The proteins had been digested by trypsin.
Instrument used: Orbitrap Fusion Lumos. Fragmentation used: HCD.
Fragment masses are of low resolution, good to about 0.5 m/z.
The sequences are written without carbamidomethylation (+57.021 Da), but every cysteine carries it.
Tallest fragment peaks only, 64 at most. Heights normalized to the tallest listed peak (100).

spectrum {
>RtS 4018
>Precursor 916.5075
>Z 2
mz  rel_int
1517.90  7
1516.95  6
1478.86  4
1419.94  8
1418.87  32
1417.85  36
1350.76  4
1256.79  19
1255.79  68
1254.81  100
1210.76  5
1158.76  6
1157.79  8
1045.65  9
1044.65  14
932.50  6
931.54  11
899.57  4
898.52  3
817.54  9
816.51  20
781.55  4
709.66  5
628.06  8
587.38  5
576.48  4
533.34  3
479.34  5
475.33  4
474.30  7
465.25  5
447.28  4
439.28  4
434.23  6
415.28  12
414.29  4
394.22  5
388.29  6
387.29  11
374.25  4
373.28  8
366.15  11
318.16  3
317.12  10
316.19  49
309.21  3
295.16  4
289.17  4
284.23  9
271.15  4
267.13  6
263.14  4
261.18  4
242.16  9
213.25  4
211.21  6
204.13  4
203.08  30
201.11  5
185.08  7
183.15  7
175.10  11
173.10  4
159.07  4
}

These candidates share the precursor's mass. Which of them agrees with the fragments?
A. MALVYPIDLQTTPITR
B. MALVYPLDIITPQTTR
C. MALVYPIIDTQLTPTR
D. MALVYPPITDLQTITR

C, peptide MALVYPIIDTQLTPTR.

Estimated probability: 99%
Explained peaks:
  175.10 a(2) or y(1)
  185.08 b(2)-H2O
  203.08 b(2)
  316.19 b(3)
  373.28 y(3)
  387.29 a(4)
  415.28 b(4)
  474.30 y(4)
  587.38 y(5)
  628.06 y(11)++
  709.66 y(12)++
  816.51 y(7)
  817.54 y(7) isotope
  931.54 y(8)
  932.50 y(8) isotope
  1044.65 y(9)
  1045.65 y(9) isotope
  1157.79 y(10)
  1158.76 y(10) isotope
  1254.81 y(11)
  1255.79 y(11) isotope
  1417.85 y(12)
  1418.87 y(12) isotope
  1516.95 y(13)
  1517.90 y(13) isotope